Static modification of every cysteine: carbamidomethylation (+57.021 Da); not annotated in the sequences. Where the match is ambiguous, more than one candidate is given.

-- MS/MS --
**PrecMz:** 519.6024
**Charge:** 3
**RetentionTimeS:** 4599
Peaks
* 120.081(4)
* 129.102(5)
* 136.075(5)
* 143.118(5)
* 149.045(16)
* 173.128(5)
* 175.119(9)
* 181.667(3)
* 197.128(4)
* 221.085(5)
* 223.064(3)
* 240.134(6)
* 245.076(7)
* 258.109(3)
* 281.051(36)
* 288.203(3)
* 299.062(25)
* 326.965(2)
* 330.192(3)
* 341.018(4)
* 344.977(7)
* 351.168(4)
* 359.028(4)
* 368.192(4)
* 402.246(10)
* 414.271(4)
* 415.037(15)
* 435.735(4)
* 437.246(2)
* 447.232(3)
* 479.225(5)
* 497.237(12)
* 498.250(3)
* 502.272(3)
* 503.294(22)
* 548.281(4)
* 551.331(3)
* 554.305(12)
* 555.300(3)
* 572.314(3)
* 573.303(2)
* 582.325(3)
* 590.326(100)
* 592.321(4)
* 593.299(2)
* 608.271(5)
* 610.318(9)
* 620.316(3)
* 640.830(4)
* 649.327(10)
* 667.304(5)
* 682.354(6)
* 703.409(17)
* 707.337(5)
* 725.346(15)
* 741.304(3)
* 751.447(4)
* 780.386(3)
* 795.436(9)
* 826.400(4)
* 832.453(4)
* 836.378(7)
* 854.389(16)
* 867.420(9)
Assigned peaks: {"y1+": 175.119, "y2+": 288.203, "y3+": 402.246, "y4+": 503.294, "y5+": 590.326, "y6+": 703.409, "y7+": 832.453, "b2+": 240.134, "b3+": 368.192, "b4+": 497.237, "b5+": 610.318, "b6+": 725.346, "b7+": 854.389, "y5-H2O+": 572.314, "y5-NH3+": 573.303, "b3-NH3+": 351.168, "b4-H2O+": 479.225, "b5-NH3+": 593.299, "b6-H2O+": 707.337, "b7-H2O+": 836.378, "a5+": 582.325, "a7+": 826.400, "internal DE": 245.076, "internal QE": 258.109}
ID: [Gln->pyro-Glu]-QKQELDEISTNIR 99%
Modifications: cyclisation to pyroglutamate on the N-terminus
Formula: C65H109N19O25
Precursor error: +0.8 ppm
Residues the ladder does not order: Q1-K2

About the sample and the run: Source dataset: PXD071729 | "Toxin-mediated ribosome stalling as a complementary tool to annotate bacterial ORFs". The material is from Mycobacterium tuberculosis H37Rv. Proteins were cut into peptides with trypsin. The experiment used Orbitrap Eclipse as its mass spectrometer.